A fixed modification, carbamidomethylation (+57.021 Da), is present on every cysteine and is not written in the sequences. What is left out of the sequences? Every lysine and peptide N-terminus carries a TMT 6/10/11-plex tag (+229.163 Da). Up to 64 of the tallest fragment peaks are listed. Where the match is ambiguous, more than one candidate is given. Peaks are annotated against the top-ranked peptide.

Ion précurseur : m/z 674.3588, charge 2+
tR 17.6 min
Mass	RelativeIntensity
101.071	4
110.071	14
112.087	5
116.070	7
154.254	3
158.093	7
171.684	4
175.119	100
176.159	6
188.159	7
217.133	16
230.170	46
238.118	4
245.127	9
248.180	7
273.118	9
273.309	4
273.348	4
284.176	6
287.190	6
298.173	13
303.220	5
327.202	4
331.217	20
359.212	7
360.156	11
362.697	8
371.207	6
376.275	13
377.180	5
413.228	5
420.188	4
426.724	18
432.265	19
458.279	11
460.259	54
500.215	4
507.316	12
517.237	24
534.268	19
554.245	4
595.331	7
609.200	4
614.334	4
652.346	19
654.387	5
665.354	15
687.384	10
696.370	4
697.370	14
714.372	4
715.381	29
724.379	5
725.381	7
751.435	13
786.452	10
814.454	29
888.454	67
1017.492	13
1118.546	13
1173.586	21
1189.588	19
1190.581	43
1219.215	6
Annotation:
| m/z | ion |
|---|---|
| 112.087 | immonium R-NH3 |
| 158.093 | y1-NH3 |
| 175.119 | y1 |
| 217.133 | internal PF-CO |
| 230.170 | tag ion |
| 245.127 | internal PF |
| 273.118 | y2-NH3 |
| 298.173 | internal TVP |
| 303.220 | a1 |
| 331.217 | b1 |
| 360.156 | internal PFD |
| 420.188 | y3-NH3 |
| 432.265 | a2 |
| 460.259 | b2 |
| 517.237 | y4-NH3 |
| 534.268 | y4 |
| 614.334 | b4 |
| 665.354 | parent-H2O++ |
| 687.384 | a5 |
| 697.370 | b5-H2O |
| 715.381 | b5 |
| 786.452 | a6 |
| 814.454 | b6 |
| 888.454 | y8 |
| 1017.492 | y9 |
| 1173.586 | b9 |
Candidate: TEPGTVPFDR (prob. 99%)
Molecular formula: C57[13C]4H95N14[15N]O19 | Calculated monoisotopic mass: 1346.7033 Da | Cleavages seen: 6 of 9 | Source protein: Elastin microfibril interfacer 1 (EMILIN1, A0A8V0Y0F3) | Residues: 658-667 | Species: Gallus gallus | Neutral mass: 1346.703 Da

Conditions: This sample is of Gallus gallus origin. Experimental condition: strain: specific-pathogen-free chicken; material: bursa of Fabricius; fraction: 5. Cleavage enzyme: trypsin. Instrument: Q Exactive Plus (fragmentation by HCD).